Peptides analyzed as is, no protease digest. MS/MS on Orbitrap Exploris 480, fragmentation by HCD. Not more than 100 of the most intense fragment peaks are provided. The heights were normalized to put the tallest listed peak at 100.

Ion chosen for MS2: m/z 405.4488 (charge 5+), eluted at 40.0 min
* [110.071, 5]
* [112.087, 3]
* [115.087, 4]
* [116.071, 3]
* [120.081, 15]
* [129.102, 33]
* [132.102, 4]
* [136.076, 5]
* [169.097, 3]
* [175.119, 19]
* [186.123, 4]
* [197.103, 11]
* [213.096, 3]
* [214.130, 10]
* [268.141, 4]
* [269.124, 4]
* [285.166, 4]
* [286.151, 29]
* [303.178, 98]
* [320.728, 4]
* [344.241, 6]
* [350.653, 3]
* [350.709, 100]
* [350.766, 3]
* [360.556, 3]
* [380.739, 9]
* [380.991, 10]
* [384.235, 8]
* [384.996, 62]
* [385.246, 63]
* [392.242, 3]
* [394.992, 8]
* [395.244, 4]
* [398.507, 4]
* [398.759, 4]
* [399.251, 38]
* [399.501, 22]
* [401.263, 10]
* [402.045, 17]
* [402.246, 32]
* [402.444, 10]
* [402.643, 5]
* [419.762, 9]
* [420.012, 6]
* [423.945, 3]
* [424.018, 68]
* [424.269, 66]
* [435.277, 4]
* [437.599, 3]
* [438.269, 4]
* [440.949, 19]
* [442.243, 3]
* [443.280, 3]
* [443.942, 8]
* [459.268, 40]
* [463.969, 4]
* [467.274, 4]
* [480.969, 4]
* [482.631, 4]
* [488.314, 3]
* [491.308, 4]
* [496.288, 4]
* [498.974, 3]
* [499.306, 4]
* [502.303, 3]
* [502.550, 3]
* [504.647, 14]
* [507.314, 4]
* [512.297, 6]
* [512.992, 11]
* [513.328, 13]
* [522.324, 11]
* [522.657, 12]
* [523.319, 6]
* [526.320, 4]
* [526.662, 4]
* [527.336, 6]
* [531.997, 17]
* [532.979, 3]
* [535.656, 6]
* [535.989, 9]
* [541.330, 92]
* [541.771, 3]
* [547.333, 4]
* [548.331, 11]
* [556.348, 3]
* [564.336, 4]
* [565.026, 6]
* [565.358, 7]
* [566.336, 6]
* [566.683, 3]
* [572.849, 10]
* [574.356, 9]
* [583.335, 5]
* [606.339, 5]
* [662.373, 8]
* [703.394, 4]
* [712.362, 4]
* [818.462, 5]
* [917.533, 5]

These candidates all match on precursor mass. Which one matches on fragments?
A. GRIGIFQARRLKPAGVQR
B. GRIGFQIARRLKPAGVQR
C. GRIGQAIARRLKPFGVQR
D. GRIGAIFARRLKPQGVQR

C. b and y ions that find a matching peak: 11 for A, 11 for B, 19 for C and 11 for D.

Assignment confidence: confident
Ions assigned: 175.119: y1, 303.178: y2, 402.246: y3, 459.268: y4, 606.339: y5, 703.394: y6, 480.969: y12+++, 504.647: y13+++, 547.333: y14+++, 566.336: y15+++, 214.130: b2, 384.235: b4, 512.297: b5, 583.335: b6, 360.556: b10+++, 440.949: b12+++, 522.324: b14+++, 541.330: b15+++, 574.356: b16+++, 285.166: y2-H2O, 286.151: y2-NH3, 442.243: y4-NH3, 197.103: b2-NH3, 402.045: p-NH3^5, 112.087: imm R-NH3, 120.081: imm F, 522.657: b14+++ isotope